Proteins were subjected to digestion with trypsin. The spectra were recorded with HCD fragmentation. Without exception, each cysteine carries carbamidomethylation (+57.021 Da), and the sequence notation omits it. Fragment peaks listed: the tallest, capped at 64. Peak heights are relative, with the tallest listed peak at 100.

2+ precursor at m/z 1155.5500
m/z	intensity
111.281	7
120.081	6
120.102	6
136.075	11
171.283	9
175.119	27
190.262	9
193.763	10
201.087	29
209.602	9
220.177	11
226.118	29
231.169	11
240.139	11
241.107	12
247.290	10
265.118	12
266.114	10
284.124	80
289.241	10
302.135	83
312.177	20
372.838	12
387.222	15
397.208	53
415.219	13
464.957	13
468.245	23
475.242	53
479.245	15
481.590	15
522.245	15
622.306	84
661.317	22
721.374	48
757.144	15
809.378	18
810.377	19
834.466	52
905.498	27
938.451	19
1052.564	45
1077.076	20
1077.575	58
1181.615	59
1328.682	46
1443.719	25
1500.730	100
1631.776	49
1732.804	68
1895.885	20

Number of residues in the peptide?
19 residues.

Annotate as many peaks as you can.
immonium F = 120.081, immonium Y = 136.075, y1 = 175.119, b2 = 201.087, int(YT) = 265.118, b3-H2O = 284.124, b3 = 302.135, y2 = 312.177, a4 = 387.222, b4-H2O = 397.208, b4 = 415.219, y3 = 475.242, y4 = 622.306, b6-H2O = 661.317, y5 = 721.374, b7 = 810.377, y6 = 834.466, y7 = 905.498, y8 = 1052.564, y9 = 1181.615, y10 = 1328.682, y11 = 1443.719, y12 = 1500.730, y13 = 1631.776, y14 = 1732.804, y15 = 1895.885

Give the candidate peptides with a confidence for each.
#1 AETLYTMGDFEFALVFYHR | 99%

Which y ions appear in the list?
y1, y2, y3, y4, y5, y6, y7, y8, y9, y10, y11, y12, y13, y14 and y15.